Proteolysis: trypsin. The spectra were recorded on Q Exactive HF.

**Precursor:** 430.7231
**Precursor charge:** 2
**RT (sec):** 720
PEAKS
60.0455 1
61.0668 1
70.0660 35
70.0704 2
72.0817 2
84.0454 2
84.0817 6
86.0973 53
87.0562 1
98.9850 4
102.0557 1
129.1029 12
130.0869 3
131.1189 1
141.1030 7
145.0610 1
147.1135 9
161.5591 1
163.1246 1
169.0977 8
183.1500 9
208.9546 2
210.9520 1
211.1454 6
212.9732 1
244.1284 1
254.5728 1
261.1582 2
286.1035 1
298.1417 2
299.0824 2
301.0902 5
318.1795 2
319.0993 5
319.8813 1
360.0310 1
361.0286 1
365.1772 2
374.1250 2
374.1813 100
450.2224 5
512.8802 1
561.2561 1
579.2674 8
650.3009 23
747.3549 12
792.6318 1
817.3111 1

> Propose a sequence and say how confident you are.
- LPAESSEK 85%
- IPAESSEK 15%
The I/L forms fit the peaks equally well.

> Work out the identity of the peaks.
374.1813,y7^2
86.0973,L/I immonium
70.0660,P immonium
650.3009,y6
129.1029,y1-H2O
747.3549,y7
183.1500,a2
147.1135,y1
169.0977,internal-PA
579.2674,y5
141.1030,internal-PA-CO
211.1454,b2
84.0817,K-NH3 immonium
450.2224,y4
130.0869,y1-NH3
298.1417,internal-PAE
84.0454,E-H2O immonium
365.1772,y7-H2O^2
561.2561,y5-H2O
102.0557,E immonium
60.0455,S immonium

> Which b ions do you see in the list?
b2.

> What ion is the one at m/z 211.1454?
The m/z 211.1454 peak is b2, meaning the first 2 residues (LP), charge 1+.

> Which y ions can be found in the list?
y1, y4, y5, y6 and y7.